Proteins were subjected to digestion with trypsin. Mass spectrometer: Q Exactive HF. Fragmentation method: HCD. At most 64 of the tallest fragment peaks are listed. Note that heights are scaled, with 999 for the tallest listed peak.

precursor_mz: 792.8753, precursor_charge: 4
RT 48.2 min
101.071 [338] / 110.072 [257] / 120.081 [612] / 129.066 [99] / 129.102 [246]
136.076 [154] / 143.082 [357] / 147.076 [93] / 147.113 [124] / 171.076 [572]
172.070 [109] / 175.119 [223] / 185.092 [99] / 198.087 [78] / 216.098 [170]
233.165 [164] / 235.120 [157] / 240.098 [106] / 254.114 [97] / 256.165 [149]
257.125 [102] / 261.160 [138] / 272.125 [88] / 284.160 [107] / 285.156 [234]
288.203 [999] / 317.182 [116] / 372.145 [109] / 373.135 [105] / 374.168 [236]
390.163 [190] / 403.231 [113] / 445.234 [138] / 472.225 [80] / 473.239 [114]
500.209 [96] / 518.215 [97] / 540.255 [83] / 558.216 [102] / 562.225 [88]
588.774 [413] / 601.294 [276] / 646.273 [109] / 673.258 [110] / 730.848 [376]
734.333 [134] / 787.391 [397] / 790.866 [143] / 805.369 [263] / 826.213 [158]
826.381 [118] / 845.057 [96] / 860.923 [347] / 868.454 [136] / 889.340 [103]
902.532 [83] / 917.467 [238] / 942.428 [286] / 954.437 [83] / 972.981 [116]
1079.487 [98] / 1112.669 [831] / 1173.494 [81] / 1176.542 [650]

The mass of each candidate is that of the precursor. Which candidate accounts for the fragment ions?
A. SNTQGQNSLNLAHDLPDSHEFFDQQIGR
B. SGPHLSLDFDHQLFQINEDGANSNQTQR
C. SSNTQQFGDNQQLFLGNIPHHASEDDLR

Result: C, SSNTQQFGDNQQLFLGNIPHHASEDDLR.

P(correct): 99%
Fragment annotation: 288.203 (y2+) | 1176.542 (y10+) | 120.081 (immonium F) | 588.774 (y10++) | 787.391 (y14++) | 730.848 (y13++) | 860.923 (y15++) | 101.071 (immonium Q) | 942.428 (y8+) | 805.369 (y7+) | 110.072 (immonium H) | 917.467 (y16++) | 285.156 (internal-LGN) | 175.119 (y1+) | 390.163 (b4+) | 216.098 (internal-NT) | 233.165 (internal-LF-CO) | 235.120 (internal-PH) | 261.160 (internal-LF) | 734.333 (y6+) | 972.981 (y17-NH3++) | 403.231 (y3+) | 172.070 (internal-GN) | 646.273 (b6+) | 373.135 (b4-NH3+) | 257.125 (internal-QQ) | 1079.487 (y9+) | 500.209 (b5-H2O+) | 147.076 (a2+) | 198.087 (internal-NT-H2O)